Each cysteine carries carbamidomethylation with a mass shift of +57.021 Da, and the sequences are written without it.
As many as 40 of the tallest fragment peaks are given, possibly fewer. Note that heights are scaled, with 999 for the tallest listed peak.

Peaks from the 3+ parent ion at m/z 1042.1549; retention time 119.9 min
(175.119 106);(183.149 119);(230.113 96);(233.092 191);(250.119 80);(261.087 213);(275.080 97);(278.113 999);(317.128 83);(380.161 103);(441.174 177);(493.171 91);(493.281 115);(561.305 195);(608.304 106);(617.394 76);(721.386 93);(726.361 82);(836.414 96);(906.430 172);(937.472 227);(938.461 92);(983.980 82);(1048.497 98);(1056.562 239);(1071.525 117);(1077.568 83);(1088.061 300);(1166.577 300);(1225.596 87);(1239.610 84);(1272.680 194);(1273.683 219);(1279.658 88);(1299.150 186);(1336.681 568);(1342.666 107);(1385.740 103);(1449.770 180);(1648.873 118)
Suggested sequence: YNYSFCN(deam)PIGCVAQIGLTQTDIDAM(ox)KK (0.80); else YNYSFCNPIGCVAQIGLTQTDIDAM(ox)KK isolated at M+1 (0.15)
A deamidated peptide is hard to tell from a heavier isotope of the unmodified one.
Peaks accounted for for the leading candidate: internal-TQ = 230.113, a2 = 250.119, b2-NH3 = 261.087, b2 = 278.113, internal-GCV = 317.128, b3 = 441.174, y4 = 493.281, y5 = 608.304, y6 = 721.386, y7 = 836.414, y8 = 937.472, y9-NH3 = 1048.497, y20++ = 1088.061, y10 = 1166.577, y22++ = 1225.596, y12-CH4SO = 1272.680, y12-CH4SO isotope = 1273.683, y11 = 1279.658, y23++ = 1299.150, y12 = 1336.681, y24++ = 1342.666, y13 = 1449.770, y15 = 1648.873

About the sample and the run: Species in the dataset: Alteromonas macleodii and Ruegeria pomeroyi DSS-3. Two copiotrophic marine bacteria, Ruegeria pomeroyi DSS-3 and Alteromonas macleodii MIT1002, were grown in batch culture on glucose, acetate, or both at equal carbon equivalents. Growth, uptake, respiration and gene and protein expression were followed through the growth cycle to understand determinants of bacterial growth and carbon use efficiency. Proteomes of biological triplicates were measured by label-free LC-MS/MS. Recorded for this sample: strain: DSS-3; material: cells; medium: acetate. The protease here was trypsin. Acquisition instrument: Orbitrap Fusion.